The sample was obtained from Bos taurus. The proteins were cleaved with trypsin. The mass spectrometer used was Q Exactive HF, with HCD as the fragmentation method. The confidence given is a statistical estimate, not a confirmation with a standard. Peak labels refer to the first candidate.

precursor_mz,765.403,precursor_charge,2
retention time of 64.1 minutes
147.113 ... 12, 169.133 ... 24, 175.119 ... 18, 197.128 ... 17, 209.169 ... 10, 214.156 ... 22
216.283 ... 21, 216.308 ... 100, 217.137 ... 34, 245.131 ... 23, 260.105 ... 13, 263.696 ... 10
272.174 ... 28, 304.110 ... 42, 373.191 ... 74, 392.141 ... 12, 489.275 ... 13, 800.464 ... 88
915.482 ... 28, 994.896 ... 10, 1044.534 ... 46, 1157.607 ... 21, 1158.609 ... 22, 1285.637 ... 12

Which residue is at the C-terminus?
Arginine, i.e. R.

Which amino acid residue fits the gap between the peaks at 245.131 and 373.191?
The gap equals 128.060 and corresponds to glutamine (Q), which has a residue mass of 128.059.

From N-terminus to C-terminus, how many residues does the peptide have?
Residue count: 13.

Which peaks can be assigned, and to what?
y1 +R at 175.119; y4 +LNS at 489.275; y7 +PTL at 800.464; y8 +D at 915.482; y9 +E at 1044.534; y10 +I at 1157.607; b2 +LM at 245.131; b3 +Q at 373.191; a2 at 217.137; int. MQ at 260.105; y10 M+1 at 1158.609

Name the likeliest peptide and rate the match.
* LMQIEDPTLLNSR - near certain, 99%

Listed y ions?
y1, y4, y7, y8, y9 and y10.

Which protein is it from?
Patatin like phospholipase domain containing 6 (PNPLA6, F1MJZ8), residues 514 to 526.

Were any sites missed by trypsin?
It has none.